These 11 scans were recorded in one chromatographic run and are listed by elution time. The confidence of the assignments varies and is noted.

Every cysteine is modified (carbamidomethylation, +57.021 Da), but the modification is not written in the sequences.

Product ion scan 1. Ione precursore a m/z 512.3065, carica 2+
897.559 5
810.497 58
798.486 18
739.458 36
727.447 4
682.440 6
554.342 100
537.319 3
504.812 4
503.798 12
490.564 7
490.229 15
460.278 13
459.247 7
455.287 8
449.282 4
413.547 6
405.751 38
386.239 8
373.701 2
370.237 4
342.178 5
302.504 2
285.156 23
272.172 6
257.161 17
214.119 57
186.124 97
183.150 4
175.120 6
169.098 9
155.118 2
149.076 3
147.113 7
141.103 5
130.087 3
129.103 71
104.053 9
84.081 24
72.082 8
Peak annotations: imm(V) (72.082), imm(K-17) (84.081), y1 (175.120), a2 (186.124), b2 (214.119), a3 (257.161), y2 (272.172), b3 (285.156), b4 (342.178), y7^2+ (370.237), y8^2+ (405.751), y9^2+ (455.287), prec-17^2+ (503.798), y5-17 (537.319), y5 (554.342), y6 (682.440), y7 (739.458), y8 (810.497)
Matches: {"NVAGKPGKPR": "firm"}
Bond coverage: 7 of 9 | Stretches of unproven order: P6-K8

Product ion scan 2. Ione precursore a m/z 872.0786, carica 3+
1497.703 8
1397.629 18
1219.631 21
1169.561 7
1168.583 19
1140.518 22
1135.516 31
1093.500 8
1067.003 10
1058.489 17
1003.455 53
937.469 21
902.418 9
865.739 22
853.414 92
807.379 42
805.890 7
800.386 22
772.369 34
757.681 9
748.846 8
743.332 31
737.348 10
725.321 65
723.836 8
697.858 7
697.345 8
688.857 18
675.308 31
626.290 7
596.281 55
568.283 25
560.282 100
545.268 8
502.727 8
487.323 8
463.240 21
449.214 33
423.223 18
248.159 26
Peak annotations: y2 (248.159), b4-18 (463.240), b8^2+ (502.727), y11-17^2+ (626.290), b12^2+ (737.348), y13^2+ (748.846), b13^2+ (805.890), prec-18^3+ (865.739), y8 (902.418), y9 (1003.455), y18-17^2+ (1058.489), y18^2+ (1067.003), b19-17^2+ (1093.500), y19^2+ (1135.516), y10 (1140.518), y12 (1397.629)
Matches: {"TNKHQEEHIVEQHTESSSTYTK via the M+1 peak": "good"}
Bond coverage: 9 of 21 | Stretches of unproven order: T1-K3, Q5-H8, E11-Q12, E15-Y20, T21-K22

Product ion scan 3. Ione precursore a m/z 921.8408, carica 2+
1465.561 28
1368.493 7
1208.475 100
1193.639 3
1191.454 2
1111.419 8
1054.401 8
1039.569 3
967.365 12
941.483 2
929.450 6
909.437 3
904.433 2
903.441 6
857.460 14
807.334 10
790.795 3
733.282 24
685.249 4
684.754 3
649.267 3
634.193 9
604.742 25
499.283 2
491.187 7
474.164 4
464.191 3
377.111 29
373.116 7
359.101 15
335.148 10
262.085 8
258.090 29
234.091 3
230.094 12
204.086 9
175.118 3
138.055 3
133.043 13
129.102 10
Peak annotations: a1 (133.043), y1 (175.118), internal-PC-28 (230.094), a2 (234.091), internal-PC (258.090), b2 (262.085), y2 (335.148), b3-18 (359.101), internal-DPC (373.116), b3 (377.111), y3 (464.191), b4 (474.164), y11^2+ (604.742), b5 (634.193), y5 (649.267), y12^2+ (684.754), y13^2+ (733.282), y14^2+ (790.795), y7 (807.334), y8 (967.365), y9 (1054.401), y10 (1111.419), y11-17 (1191.454), y11 (1208.475), y12 (1368.493), y13 (1465.561)
Matches: {"CTDPCPGSCGTNAECR via the M+1 peak": "firm"}
Bond coverage: 12 of 15 | Source protein: Dumpy (A0A7M7QVF9) | Protein's organism: Nasonia vitripennis | Stretches of unproven order: C1-T2, G10-T11, N12-A13

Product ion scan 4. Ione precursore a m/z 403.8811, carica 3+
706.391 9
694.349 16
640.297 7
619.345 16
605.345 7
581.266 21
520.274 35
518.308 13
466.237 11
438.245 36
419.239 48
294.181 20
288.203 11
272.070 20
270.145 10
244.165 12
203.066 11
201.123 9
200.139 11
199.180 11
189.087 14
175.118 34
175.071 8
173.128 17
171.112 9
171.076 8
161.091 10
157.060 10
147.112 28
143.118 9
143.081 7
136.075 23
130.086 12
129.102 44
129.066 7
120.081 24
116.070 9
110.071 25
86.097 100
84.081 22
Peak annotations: imm(K-17) (84.081), imm(L/I) (86.097), imm(H) (110.071), y1-18 (129.102), y1-17 (130.086), y1 (147.112), a2 (175.071), b2 (203.066), y4 (438.245), b7-18 (640.297)
Matches: {"SDTPSGLIPGHK via the M+1 peak": "tentative"}

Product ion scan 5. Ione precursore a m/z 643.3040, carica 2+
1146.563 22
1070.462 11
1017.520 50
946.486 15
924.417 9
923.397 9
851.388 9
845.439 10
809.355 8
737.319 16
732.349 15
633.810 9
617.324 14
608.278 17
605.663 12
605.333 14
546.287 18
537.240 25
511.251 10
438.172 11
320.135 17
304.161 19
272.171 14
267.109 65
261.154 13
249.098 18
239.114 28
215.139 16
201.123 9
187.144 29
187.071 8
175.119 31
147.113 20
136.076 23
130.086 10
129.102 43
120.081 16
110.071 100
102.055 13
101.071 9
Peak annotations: imm(F) (120.081), y1 (175.119), a2 (187.144), b2 (215.139), y8 (809.355), y9 (923.397), y10 (1070.462)
Matches: {"TLFNGCSTATGR via the M+1 peak": "good"}
Bond coverage: 4 of 11 | Source protein: Mitochondrial dicarboxylate carrier (100121559, A0A7M7G6B2) | Position in protein: 161-172 | Protein's organism: Nasonia vitripennis | Stretches of unproven order: T1-L2, G5-G11

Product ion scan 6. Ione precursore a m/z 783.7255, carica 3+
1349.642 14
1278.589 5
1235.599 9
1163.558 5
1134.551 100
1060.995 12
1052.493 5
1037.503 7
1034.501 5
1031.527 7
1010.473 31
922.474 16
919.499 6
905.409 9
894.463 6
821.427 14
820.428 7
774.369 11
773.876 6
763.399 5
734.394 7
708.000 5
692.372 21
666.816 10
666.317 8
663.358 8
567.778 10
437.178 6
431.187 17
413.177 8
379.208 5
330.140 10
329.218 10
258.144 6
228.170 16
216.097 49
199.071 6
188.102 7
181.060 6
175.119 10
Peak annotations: y1 (175.119), internal-GSA (216.097), b2 (228.170), internal-LGS (258.144), b3 (329.218), internal-GSAN (330.140), y5 (692.372), y6 (820.428), y6 M+1 (821.427), y16^2+ (905.409), y7 (919.499), y18^2+ (1010.473), y19-17^2+ (1052.493), y19^2+ (1060.995), y9 (1163.558), y10 (1278.589)
Matches: {"VKTPLGSANAMDEDVQPYKER via the M+1 peak": "good"}
Bond coverage: 9 of 20 | Stretches of unproven order: V1-K2, P4-L5, G6-M11, E13-D14, P17-E20

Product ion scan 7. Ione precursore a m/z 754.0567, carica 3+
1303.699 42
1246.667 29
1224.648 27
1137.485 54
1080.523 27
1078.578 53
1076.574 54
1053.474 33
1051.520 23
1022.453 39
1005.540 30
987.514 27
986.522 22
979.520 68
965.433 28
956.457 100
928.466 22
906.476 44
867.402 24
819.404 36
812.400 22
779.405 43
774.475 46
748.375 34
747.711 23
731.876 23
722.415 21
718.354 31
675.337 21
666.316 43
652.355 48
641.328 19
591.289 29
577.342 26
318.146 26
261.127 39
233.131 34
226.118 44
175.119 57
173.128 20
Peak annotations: y1 (175.119), internal-PQ (226.118), b10^2+ (591.289), y12^2+ (652.355), y6 (666.316), b12-18^2+ (675.337), b6 (718.354), b13-18^2+ (731.876), prec-18^3+ (747.711), y7 (779.405), b7 (819.404), a8 (928.466), b8 (956.457), y9 (979.520), y18^2+ (987.514), y10 (1078.578), y12 (1303.699)
Matches: {"ERGFVETHPQVSILGVGYDR via the M+1 peak": "good"}
Bond coverage: 9 of 19 | Stretches of unproven order: E1-R2, G3-E6, P9-Q10, S12-I13, G15-D19

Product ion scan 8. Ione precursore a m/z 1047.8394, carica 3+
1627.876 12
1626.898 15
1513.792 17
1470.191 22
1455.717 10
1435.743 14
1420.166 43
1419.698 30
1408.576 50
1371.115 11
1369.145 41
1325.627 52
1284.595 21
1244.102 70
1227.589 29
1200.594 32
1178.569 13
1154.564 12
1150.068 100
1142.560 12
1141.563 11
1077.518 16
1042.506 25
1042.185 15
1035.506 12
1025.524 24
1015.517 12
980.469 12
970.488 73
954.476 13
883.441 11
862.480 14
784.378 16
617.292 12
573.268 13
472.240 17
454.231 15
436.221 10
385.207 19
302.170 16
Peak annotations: b3 (302.170), b4-18 (385.207), b5-18 (472.240), y5 (784.378), y6 (883.441), y7 (954.476), y16^2+ (970.488), y25^3+ (980.469), y8 (1025.524), y19-17^2+ (1141.563), y19^2+ (1150.068), y9 (1154.564), b22^2+ (1178.569), y20^2+ (1200.594), y21^2+ (1244.102), y22^2+ (1325.627), y23^2+ (1369.145), y24^2+ (1419.698), y25^2+ (1470.191)
Matches: {"SLTTSYSTPFDSRPTSEKEAAVYWPYR via the M+2 peak": "firm"}
Bond coverage: 13 of 26 | Source protein: Zasp-like motif domain-containing protein (A0A7M6UDN7) | Position in protein: 7-33 | Protein's organism: Nasonia vitripennis | Stretches of unproven order: S1-L2, P9-D11, S12-K18, Y23-R27

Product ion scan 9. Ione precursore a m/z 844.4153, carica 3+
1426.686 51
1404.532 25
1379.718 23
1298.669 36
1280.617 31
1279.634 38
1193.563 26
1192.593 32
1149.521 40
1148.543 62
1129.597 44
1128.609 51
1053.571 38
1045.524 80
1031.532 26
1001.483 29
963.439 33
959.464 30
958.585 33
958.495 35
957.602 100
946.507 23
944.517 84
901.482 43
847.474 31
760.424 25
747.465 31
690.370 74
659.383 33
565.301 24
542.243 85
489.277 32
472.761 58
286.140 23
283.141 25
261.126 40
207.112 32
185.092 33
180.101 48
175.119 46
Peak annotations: b3 (286.140), y7 (747.465), y9 (957.602)
Matches: {"GLDPNFHCQDTGETPLTLATTLK via the M+2 peak": "tentative", "FSVEATSKSSDLADEGHRWRPR": "speculative", "GLDPN(+0.98)FHCQDTGETPLTLATTLK via the M+1 peak": "speculative"}

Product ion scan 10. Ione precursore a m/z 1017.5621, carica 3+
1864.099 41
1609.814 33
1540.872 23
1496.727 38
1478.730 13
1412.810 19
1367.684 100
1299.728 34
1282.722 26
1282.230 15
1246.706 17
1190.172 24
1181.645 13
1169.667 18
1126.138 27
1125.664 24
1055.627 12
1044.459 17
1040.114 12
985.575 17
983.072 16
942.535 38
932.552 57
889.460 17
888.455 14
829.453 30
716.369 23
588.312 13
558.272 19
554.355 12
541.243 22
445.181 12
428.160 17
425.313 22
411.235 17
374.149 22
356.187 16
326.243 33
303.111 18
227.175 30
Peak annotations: internal-NGM (303.111), b4 (356.187), internal-NGMA (374.149), b6-17 (541.243), b6 (558.272), y17^2+ (932.552), y18^2+ (983.072), y9 (985.575), y22-17^2+ (1181.645), y22^2+ (1190.172), y23^2+ (1246.706), y24^2+ (1282.230), y12-17 (1282.722), y12 (1299.728), y13 (1412.810), y14 (1540.872), y17 (1864.099)
Matches: {"AINGMAIEGDLTPLLQISNITHLSLTSVK via the M+1 peak": "good"}
Bond coverage: 10 of 28 | Source protein: Uncharacterized protein (A0A7M7R287) | Position in protein: 908-936 | Protein's organism: Nasonia vitripennis | Stretches of unproven order: A1-G4, E8-L11, P13-L15, S18-I20, T21-K29

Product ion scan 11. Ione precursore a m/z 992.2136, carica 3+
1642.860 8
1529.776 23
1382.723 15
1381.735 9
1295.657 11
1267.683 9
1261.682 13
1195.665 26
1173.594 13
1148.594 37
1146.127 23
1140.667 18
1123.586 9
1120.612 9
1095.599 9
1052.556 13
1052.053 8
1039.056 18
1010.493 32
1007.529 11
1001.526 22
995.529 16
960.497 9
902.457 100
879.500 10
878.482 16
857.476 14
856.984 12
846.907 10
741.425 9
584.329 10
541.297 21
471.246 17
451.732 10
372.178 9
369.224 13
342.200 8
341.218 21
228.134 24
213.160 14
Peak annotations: b2 (213.160), b3 (342.200), internal-LEE (372.178), y8^2+ (451.732), b4 (471.246), b5 (584.329), b15^2+ (856.984), y8 (902.457), y9 (1001.526), y18^2+ (1039.056), y19^2+ (1095.599), b10 (1140.667), y20^2+ (1146.127), y10 (1148.594), y21^2+ (1195.665), y11 (1261.682)
Matches: {"VLEEIVTLSRPYLQALFVPEIETASR via the M+1 peak": "firm"}
Bond coverage: 12 of 25 | Stretches of unproven order: V1-L2, S9-R10, P11-A15, P19-R26

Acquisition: The sample comes from Nasonia vitripennis. Proteomic profiling of heads, legs and testes of Nasonia vitripennis males across four successive pupal stages (white, red-eyed white, bicolor, black nymph), with a focus on testis differentiation. Each tissue and stage was sampled as three independent pools of 64 wasps. Digestion was done with trypsin. Run on Q Exactive HF.